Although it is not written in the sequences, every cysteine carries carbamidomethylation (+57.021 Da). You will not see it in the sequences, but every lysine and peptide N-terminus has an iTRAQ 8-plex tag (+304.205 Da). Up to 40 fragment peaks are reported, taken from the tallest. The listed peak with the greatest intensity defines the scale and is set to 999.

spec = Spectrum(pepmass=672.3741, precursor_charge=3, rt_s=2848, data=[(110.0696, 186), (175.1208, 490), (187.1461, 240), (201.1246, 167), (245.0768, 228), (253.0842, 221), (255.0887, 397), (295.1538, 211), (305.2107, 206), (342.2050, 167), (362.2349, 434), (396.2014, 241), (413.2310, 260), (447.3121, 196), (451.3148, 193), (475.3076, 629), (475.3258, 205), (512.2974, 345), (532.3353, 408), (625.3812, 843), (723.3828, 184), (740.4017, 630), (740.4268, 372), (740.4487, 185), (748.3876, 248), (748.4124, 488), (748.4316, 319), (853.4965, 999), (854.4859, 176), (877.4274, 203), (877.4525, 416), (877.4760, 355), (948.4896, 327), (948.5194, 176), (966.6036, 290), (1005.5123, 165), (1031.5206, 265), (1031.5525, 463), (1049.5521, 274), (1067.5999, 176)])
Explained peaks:
- 175.1208: y1 +R
- 413.2310: y3 +TH
- 512.2974: y4 +V
- 625.3812: y5 +I
- 740.4017: y6 +D
- 853.4965: y7 +I
- 1067.5999: y9 +TI
- 362.2349: b1 +G
- 475.3258: b2 +I
- 532.3353: b3 +G
- 748.4124: b5 +TD
- 877.4525: b6 +E
- 948.4896: b7 +A
- 1049.5521: b8 +T
- 295.1538: y2-NH3
- 396.2014: y3-NH3
- 723.3828: y6-NH3
- 1031.5206: b8-H2O
- 201.1246: internal VT
- 245.0768: internal DE
- 342.2050: internal IID
- 110.0696: immonium H
Top candidate: GIGTDEATIIDIVTHR
Match confidence: 99%
Bonds covered: 13 of 15
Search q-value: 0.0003
Neutral mass: 2014.100 Da

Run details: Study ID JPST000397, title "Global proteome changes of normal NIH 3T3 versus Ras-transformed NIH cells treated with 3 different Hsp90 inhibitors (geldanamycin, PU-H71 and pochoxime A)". Organism of origin: Mus musculus. Conditions of this sample: material: cultured fibroblast cells; time: 24 h treatment; medium: DMEM with 10% fetal bovine serum; mixed in run: normal NIH-3T3 and Ras-transformed NIH-3T3 cells treated with vehicle (DMSO), geldanamycin, PU-H71 or pochoxime A. Proteolysis: trypsin. Instrument of acquisition: TripleTOF 5600.